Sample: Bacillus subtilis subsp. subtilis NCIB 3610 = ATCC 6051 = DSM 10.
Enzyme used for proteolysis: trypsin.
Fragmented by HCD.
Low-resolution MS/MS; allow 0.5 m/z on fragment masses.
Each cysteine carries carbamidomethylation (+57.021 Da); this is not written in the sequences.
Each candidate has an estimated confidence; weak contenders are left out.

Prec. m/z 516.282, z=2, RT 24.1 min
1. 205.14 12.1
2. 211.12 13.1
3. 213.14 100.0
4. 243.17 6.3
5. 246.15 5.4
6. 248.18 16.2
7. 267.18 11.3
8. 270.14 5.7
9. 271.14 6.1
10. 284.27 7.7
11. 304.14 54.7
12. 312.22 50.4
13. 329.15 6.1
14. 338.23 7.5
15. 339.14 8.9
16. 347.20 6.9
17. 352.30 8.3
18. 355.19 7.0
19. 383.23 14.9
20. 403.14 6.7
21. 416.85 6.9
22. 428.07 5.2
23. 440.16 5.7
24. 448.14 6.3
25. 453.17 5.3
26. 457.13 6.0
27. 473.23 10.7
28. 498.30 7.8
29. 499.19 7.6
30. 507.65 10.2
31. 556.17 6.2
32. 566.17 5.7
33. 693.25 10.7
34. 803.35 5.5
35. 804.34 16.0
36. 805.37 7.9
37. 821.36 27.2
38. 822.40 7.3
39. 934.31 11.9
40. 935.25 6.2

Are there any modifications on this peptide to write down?
No reportable modification.

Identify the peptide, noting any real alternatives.
PIQNMTVTK (confidence 99%)

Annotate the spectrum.
211.12,b2
248.18,y2
329.15,y3-H2O
339.14,b3
347.20,y3
448.14,y4
453.17,b4
566.17,b5-H2O
693.25,y6
803.35,y7-H2O
804.34,y7-NH3
805.37,y7-NH3 M+1
821.36,y7
822.40,y7 M+1
934.31,y8
935.25,y8 M+1

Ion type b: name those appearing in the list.
b2, b3 and b4.

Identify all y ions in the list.
y2, y3, y4, y6, y7 and y8.

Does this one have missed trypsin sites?
There are none.